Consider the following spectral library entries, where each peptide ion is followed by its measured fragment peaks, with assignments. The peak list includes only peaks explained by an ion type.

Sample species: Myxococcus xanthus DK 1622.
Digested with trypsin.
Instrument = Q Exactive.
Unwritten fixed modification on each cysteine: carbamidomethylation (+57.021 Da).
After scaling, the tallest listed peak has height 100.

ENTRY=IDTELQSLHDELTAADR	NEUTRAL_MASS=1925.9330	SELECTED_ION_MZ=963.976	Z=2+
|| m/z (Th) || Rel. Int. || assignment ||
|| 158.0924 || 5 || y1-NH3 ||
|| 175.1190 || 54 || y1 ||
|| 197.1288 || 4 || internal-LT-H2O ||
|| 201.1224 || 4 || a2 ||
|| 203.1013 || 4 || internal-TE-CO ||
|| 215.1382 || 4 || internal-LT ||
|| 217.0806 || 5 || internal-DT ||
|| 229.1187 || 20 || b2 ||
|| 231.0980 || 26 || internal-TE ||
|| 242.1492 || 12 || internal-LQ ||
|| 290.1462 || 10 || y2 ||
|| 312.1541 || 12 || b3-H2O ||
|| 328.1144 || 11 || internal-DTE-H2O ||
|| 330.1651 || 20 || b3 ||
|| 344.1817 || 12 || internal-TEL ||
|| 346.1234 || 18 || internal-DTE ||
|| 361.1824 || 12 || y3 ||
|| 431.2112 || 4 || a4 ||
|| 432.2183 || 16 || y4 ||
|| 441.1968 || 21 || b4-H2O ||
|| 459.2084 || 53 || b4 ||
|| 533.2727 || 20 || y5 ||
|| 544.2994 || 4 || a5 ||
|| 554.2812 || 7 || b5-H2O ||
|| 572.2924 || 13 || b5 ||
|| 646.3511 || 13 || y6 ||
|| 669.8126 || 5 || y12-NH3^2 ||
|| 682.3333 || 4 || b6-H2O ||
|| 734.8749 || 18 || y13^2 ||
|| 769.3684 || 11 || b7-H2O ||
|| 775.3925 || 32 || y7 ||
|| 787.3836 || 6 || b7 ||
|| 799.4005 || 6 || y14^2 ||
|| 849.9189 || 19 || y15^2 ||
|| 850.4161 || 25 || y15^2 isotope ||
|| 890.4219 || 55 || y8 ||
|| 954.9802 || 5 || prec-H2O^2 ||
|| 955.4608 || 21 || prec-NH3^2 ||
|| 1027.4810 || 100 || y9 ||
|| 1037.5182 || 5 || b9 ||
|| 1140.5687 || 29 || y10 ||
|| 1152.5475 || 5 || b10 ||
|| 1227.5978 || 84 || y11 ||
|| 1337.6311 || 5 || y12-H2O ||
|| 1338.6311 || 17 || y12-NH3 ||
|| 1355.6555 || 41 || y12 ||
|| 1468.7227 || 17 || y13 ||
Confidence in the match: 0.99

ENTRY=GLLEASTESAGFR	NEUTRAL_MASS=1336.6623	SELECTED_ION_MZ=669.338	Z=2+
|| m/z (Th) || Rel. Int. || assignment ||
|| 102.0554 || 4 || E immonium ||
|| 120.0811 || 5 || F immonium ||
|| 141.0654 || 2 || internal-AS-H2O ||
|| 143.1180 || 44 || a2 ||
|| 158.0925 || 5 || y1-NH3 ||
|| 159.0768 || 2 || internal-AS ||
|| 171.1128 || 52 || b2 ||
|| 173.0922 || 3 || internal-EA-CO ||
|| 175.1191 || 21 || y1 ||
|| 183.0768 || 3 || internal-EA-H2O ||
|| 199.1807 || 4 || internal-LL-CO ||
|| 201.0872 || 3 || internal-EA ||
|| 215.1392 || 27 || internal-LE-CO ||
|| 227.1758 || 3 || internal-LL ||
|| 243.1338 || 53 || internal-LE ||
|| 266.1868 || 2 || b3-H2O ||
|| 284.1969 || 33 || b3 ||
|| 314.1713 || 11 || internal-LEA ||
|| 322.1871 || 3 || y2 ||
|| 362.1832 || 3 || y3-NH3 ||
|| 379.2086 || 13 || y3 ||
|| 385.2433 || 6 || a4 ||
|| 395.2298 || 2 || b4-H2O ||
|| 413.2421 || 7 || b4 ||
|| 433.2209 || 2 || y4-NH3 ||
|| 450.2460 || 10 || y4 ||
|| 456.2810 || 6 || a5 ||
|| 484.2774 || 2 || b5 ||
|| 520.2517 || 2 || y5-NH3 ||
|| 537.2783 || 31 || y5 ||
|| 648.3140 || 2 || y6-H2O ||
|| 660.3343 || 2 || prec-H2O^2 ||
|| 666.3206 || 21 || y6 ||
|| 767.3676 || 35 || y7 ||
|| 836.3893 || 4 || y8-H2O ||
|| 854.4000 || 83 || y8 ||
|| 907.4252 || 8 || y9-H2O ||
|| 925.4371 || 100 || y9 ||
|| 1036.4675 || 12 || y10-H2O ||
|| 1054.4803 || 70 || y10 ||
|| 1167.5642 || 13 || y11 ||
Confidence in the match: 0.99

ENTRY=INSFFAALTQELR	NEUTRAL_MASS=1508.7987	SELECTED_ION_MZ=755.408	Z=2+
|| m/z (Th) || Rel. Int. || assignment ||
|| 120.0810 || 53 || F immonium ||
|| 143.0818 || 6 || internal-AA ||
|| 158.0927 || 7 || y1-NH3 ||
|| 175.1193 || 40 || y1 ||
|| 184.0718 || 5 || internal-NS-H2O ||
|| 200.1394 || 17 || a2 ||
|| 202.0826 || 15 || internal-NS ||
|| 207.1136 || 14 || internal-SF-CO ||
|| 211.1078 || 20 || b2-NH3 ||
|| 212.1037 || 3 || internal-TQ-H2O ||
|| 215.1392 || 5 || internal-LT ||
|| 219.1119 || 3 || internal-FA ||
|| 228.1344 || 65 || b2 ||
|| 230.1138 || 6 || internal-TQ ||
|| 235.1082 || 14 || internal-SF ||
|| 267.1494 || 5 || internal-FF-CO ||
|| 288.2032 || 23 || y2 ||
|| 290.1498 || 5 || internal-FAA ||
|| 295.1447 || 7 || internal-FF ||
|| 297.1557 || 37 || b3-H2O ||
|| 315.1661 || 34 || b3 ||
|| 331.1403 || 11 || internal-NSF-H2O ||
|| 349.1512 || 22 || internal-NSF ||
|| 364.1660 || 5 || internal-SFF-H2O ||
|| 382.1755 || 9 || internal-SFF ||
|| 444.2234 || 6 || b4-H2O ||
|| 528.2787 || 3 || y4-NH3 ||
|| 545.3043 || 13 || y4 ||
|| 646.3519 || 44 || y5 ||
|| 759.4359 || 43 || y6 ||
|| 830.4739 || 66 || y7 ||
|| 901.5105 || 100 || y8 ||
|| 1048.5778 || 95 || y9 ||
|| 1195.6476 || 24 || y10 ||
|| 1282.6818 || 45 || y11 ||
|| 1396.7183 || 8 || y12 ||
Confidence in the match: 0.99

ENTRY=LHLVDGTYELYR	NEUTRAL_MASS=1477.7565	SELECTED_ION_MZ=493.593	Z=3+
|| m/z (Th) || Rel. Int. || assignment ||
|| 102.0554 || 16 || E immonium ||
|| 110.0717 || 27 || H immonium ||
|| 131.0816 || 6 || internal-GT-CO ||
|| 136.0758 || 100 || Y immonium ||
|| 141.0658 || 5 || internal-GT-H2O ||
|| 158.0922 || 8 || y1-NH3 ||
|| 159.0763 || 6 || internal-GT ||
|| 175.1191 || 37 || y1 ||
|| 185.1652 || 11 || internal-LV-CO ||
|| 213.1597 || 5 || internal-LV ||
|| 223.1554 || 5 || a2 ||
|| 251.1501 || 22 || b2 ||
|| 265.1181 || 6 || internal-TY ||
|| 293.1128 || 6 || internal-YE ||
|| 321.1559 || 6 || y2-NH3 ||
|| 338.1818 || 17 || y2 ||
|| 364.2341 || 17 || b3 ||
|| 451.2662 || 36 || y3 ||
|| 463.3020 || 5 || b4 ||
|| 562.3021 || 9 || y4-H2O ||
|| 578.3257 || 5 || b5 ||
|| 580.3096 || 38 || y4 ||
|| 635.3494 || 4 || b6 ||
|| 718.3943 || 10 || b7-H2O ||
|| 736.3962 || 6 || b7 ||
|| 743.3699 || 16 || y5 ||
Confidence in the match: 0.99